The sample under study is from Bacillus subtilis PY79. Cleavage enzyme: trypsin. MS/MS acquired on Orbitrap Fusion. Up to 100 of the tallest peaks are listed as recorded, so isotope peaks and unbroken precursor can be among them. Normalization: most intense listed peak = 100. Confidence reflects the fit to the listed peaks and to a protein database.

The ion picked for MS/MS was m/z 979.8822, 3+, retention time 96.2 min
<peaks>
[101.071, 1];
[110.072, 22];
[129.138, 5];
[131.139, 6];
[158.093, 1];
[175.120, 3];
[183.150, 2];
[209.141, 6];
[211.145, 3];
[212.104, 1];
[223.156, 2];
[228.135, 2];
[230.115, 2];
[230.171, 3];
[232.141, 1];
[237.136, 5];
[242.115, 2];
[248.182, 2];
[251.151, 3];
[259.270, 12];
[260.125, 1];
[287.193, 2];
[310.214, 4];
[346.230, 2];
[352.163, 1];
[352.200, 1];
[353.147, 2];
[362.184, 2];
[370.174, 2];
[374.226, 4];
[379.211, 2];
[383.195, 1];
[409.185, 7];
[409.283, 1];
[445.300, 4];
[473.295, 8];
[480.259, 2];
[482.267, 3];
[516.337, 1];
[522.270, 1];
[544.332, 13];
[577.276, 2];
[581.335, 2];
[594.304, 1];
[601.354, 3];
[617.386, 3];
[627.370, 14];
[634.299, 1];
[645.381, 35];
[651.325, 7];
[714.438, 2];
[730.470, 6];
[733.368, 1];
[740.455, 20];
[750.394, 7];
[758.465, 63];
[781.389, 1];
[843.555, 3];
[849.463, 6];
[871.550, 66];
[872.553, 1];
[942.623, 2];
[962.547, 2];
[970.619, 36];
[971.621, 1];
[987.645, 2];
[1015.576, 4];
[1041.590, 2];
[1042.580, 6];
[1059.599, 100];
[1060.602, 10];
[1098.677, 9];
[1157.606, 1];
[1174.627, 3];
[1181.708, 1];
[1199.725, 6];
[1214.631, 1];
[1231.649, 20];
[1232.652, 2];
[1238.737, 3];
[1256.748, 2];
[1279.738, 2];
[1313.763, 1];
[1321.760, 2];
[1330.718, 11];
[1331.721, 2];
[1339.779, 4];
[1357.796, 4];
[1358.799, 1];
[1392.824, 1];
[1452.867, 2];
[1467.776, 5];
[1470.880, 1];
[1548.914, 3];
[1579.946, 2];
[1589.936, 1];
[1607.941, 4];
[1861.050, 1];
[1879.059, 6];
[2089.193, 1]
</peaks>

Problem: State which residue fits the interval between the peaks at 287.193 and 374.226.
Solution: The residue mass of serine (S) is 87.032, which matches the gap of 87.033.

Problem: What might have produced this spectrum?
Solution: (+229.16)-GSVATLLVQTGTLHVGDPIVVGNTFGR
Reliability: confident
Runners-up: none in contention

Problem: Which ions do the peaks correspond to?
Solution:
* 101.071 = immonium Q
* 110.072 = immonium H
* 129.138 = reporter ion
* 131.139 = reporter ion
* 158.093 = y1-NH3
* 175.120 = y1
* 183.150 = int PI-CO
* 209.141 = int HV-CO
* 211.145 = int PI
* 212.104 = int QT-H2O
* 223.156 = int LH-CO
* 228.135 = int VQ
* 230.115 = int QT
* 230.171 = cleaved tag
* 232.141 = y2
* 237.136 = int HV
* 242.115 = int TGT-H2O
* 251.151 = int LH
* 260.125 = int TGT
* 287.193 = b1
* 310.214 = int PIV
* 346.230 = a2
* 352.200 = int TLH
* 362.184 = y3-NH3
* 374.226 = b2
* 379.211 = y3
* 383.195 = int GDPI
* 409.185 = int HVGD
* 409.283 = int PIVV
* 445.300 = a3
* 473.295 = b3
* 480.259 = y4
* 516.337 = a4
* 544.332 = b4
* 577.276 = y5-NH3
* 594.304 = y5
* 617.386 = a5
* 627.370 = b5-H2O
* 634.299 = y6-NH3
* 645.381 = b5
* 651.325 = y6
* 730.470 = a6
* 733.368 = y7-NH3
* 740.455 = b6-H2O
* 750.394 = y7
* 758.465 = b6
* 843.555 = a7
* 849.463 = y8
* 871.550 = b7
* 872.553 = b7 iso1
* 942.623 = a8
* 962.547 = y9
* 970.619 = b8
* 971.621 = b8 iso1
* 1041.590 = y10-H2O
* 1042.580 = y10-NH3
* 1059.599 = y10
* 1060.602 = y10 iso1
* 1098.677 = b9
* 1157.606 = y11-NH3
* 1174.627 = y11
* 1181.708 = b10-H2O
* 1199.725 = b10
* 1214.631 = y12-NH3
* 1231.649 = y12
* 1232.652 = y12 iso1
* 1238.737 = b11-H2O
* 1256.748 = b11
* 1330.718 = y13
* 1331.721 = y13 iso1
* 1339.779 = b12-H2O
* 1357.796 = b12
* 1358.799 = b12 iso1
* 1452.867 = b13-H2O
* 1467.776 = y14
* 1470.880 = b13
* 1579.946 = a14
* 1589.936 = b14-H2O
* 1607.941 = b14
* 1861.050 = b17-H2O
* 1879.059 = b17
* 2089.193 = b19

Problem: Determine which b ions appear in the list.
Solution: b1, b2, b3, b4, b5, b6, b7, b8, b9, b10, b11, b12, b13, b14, b17 and b19.